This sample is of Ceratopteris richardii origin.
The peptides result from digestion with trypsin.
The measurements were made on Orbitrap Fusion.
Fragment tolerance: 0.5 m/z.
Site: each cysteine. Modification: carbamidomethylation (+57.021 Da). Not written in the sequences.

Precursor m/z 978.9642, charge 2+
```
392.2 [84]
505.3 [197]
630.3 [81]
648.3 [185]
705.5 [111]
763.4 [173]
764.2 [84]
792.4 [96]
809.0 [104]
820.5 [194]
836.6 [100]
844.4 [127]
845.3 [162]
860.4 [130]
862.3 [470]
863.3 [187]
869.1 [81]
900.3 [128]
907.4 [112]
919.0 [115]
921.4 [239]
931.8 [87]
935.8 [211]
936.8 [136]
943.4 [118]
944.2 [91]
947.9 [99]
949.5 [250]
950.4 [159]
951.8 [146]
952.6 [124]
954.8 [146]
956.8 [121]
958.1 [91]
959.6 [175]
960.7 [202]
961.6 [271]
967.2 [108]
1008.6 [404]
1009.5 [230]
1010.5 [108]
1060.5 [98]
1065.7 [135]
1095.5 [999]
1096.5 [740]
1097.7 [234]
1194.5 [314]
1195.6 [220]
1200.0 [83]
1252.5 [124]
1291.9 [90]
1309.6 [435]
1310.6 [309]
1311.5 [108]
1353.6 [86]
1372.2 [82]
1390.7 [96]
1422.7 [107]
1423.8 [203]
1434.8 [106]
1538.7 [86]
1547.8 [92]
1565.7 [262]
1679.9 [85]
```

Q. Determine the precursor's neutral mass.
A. 1955.914 Da. Working: subtract the proton mass 1.00728 from the m/z, then multiply by 2.

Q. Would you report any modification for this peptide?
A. No, none.

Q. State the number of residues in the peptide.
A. 18 residues in total.

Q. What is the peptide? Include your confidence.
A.
* GSQFDLDVSSTDTVLNMK: 99%

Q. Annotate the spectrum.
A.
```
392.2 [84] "y3"
505.3 [197] "y4"
630.3 [81] "b6-H2O"
648.3 [185] "b6"
705.5 [111] "y6"
763.4 [173] "b7"
764.2 [84] "b7 M+1"
792.4 [96] "none"
809.0 [104] "none"
820.5 [194] "y7"
836.6 [100] "none"
844.4 [127] "b8-H2O"
845.3 [162] "b8-NH3"
860.4 [130] "none"
862.3 [470] "b8"
863.3 [187] "b8 M+1"
869.1 [81] "none"
900.3 [128] "none"
907.4 [112] "none"
919.0 [115] "none"
921.4 [239] "y8"
931.8 [87] "none"
935.8 [211] "none"
936.8 [136] "none"
943.4 [118] "none"
944.2 [91] "none"
947.9 [99] "none"
949.5 [250] "b9"
950.4 [159] "b9 M+1"
951.8 [146] "none"
952.6 [124] "none"
954.8 [146] "none"
956.8 [121] "none"
958.1 [91] "none"
959.6 [175] "none"
960.7 [202] "none"
961.6 [271] "none"
967.2 [108] "none"
1008.6 [404] "y9"
1009.5 [230] "y9 M+1"
1010.5 [108] "none"
1060.5 [98] "none"
1065.7 [135] "none"
1095.5 [999] "y10"
1096.5 [740] "y10 M+1"
1097.7 [234] "none"
1194.5 [314] "y11"
1195.6 [220] "y11 M+1"
1200.0 [83] "none"
1252.5 [124] "b12"
1291.9 [90] "none"
1309.6 [435] "y12"
1310.6 [309] "y12 M+1"
1311.5 [108] "none"
1353.6 [86] "b13"
1372.2 [82] "none"
1390.7 [96] "none"
1422.7 [107] "y13"
1423.8 [203] "none"
1434.8 [106] "none"
1538.7 [86] "none"
1547.8 [92] "none"
1565.7 [262] "b15"
1679.9 [85] "b16"
```